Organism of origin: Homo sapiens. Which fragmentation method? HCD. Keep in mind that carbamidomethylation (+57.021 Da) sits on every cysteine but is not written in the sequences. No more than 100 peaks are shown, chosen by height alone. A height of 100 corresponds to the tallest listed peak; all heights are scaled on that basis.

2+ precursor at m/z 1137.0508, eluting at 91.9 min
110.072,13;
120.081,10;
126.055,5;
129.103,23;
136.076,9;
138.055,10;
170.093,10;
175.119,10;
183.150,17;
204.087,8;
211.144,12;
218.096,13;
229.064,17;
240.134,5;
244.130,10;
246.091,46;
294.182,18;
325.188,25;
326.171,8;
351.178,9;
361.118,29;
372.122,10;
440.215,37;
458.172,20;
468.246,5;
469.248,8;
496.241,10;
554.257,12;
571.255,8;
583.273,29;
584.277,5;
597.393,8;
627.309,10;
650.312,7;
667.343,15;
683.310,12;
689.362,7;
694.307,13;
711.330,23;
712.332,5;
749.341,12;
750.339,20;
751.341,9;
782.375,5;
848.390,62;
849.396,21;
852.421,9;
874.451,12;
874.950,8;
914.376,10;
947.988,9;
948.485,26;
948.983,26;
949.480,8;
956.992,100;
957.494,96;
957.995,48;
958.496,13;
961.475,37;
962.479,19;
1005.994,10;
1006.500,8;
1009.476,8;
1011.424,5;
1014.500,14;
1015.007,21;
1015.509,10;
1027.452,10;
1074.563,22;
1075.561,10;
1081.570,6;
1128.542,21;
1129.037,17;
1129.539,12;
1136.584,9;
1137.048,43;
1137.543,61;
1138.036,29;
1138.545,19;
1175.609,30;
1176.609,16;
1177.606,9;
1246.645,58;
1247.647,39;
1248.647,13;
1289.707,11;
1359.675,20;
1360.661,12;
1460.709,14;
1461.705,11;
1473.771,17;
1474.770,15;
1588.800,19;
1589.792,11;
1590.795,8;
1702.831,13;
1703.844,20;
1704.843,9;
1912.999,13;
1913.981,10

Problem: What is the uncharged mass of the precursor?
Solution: 2272.087 Da [(m/z − 1.00728) × 2].

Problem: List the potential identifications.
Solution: NMDPLNDNIATLLHQSSDKF
Estimated probability: 99%
Runners-up: none close

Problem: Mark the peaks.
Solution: 294.182 y2, 496.241 y4, 583.273 y5, 711.330 y6, 848.390 y7, 961.475 y8, 1074.563 y9, 1175.609 y10, 1246.645 y11, 1473.771 y13, 1588.800 y14, 1702.831 y15, 956.992 y17²⁺, 1014.500 y18²⁺, 246.091 b2, 361.118 b3, 458.172 b4, 571.255 b5, 914.376 b8, 1027.452 b9, 694.307 y6-NH3, 947.988 y17-H2O²⁺, 948.485 y17-NH3²⁺, 1005.994 y18-NH3²⁺, 229.064 b2-NH3, 218.096 a2, 1128.542 p-NH3²⁺, 1137.048 p²⁺, 183.150 PL-CO internal, 211.144 PL internal, 244.130 DK internal, 325.188 PLN internal, 326.171 DPL internal, 440.215 DPLN internal, 554.257 PLNDN internal, 667.343 PLNDNI internal, 110.072 imm. H, 120.081 imm. F, 584.277 y5 isotope, 712.332 y6 isotope, 849.396 y7 isotope, 948.983 y17-NH3²⁺ isotope, 949.480 y17-NH3²⁺ 2nd isotope, 957.494 y17²⁺ isotope, 957.995 y17²⁺ 2nd isotope, 958.496 y17²⁺ 3rd isotope, 962.479 y8 isotope, 1006.500 y18-NH3²⁺ isotope, 1015.007 y18²⁺ isotope, 1015.509 y18²⁺ 2nd isotope, 1075.561 y9 isotope, 1129.037 p-NH3²⁺ isotope, 1129.539 p-NH3²⁺ 2nd isotope, 1137.543 p²⁺ isotope, 1138.036 p²⁺ 2nd isotope, 1138.545 p²⁺ 3rd isotope, 1176.609 y10 isotope, 1177.606 y10 2nd isotope, 1247.647 y11 isotope, 1248.647 y11 2nd isotope, 1474.770 y13 isotope, 1589.792 y14 isotope, 1590.795 y14 2nd isotope, 1703.844 y15 isotope, 1704.843 y15 2nd isotope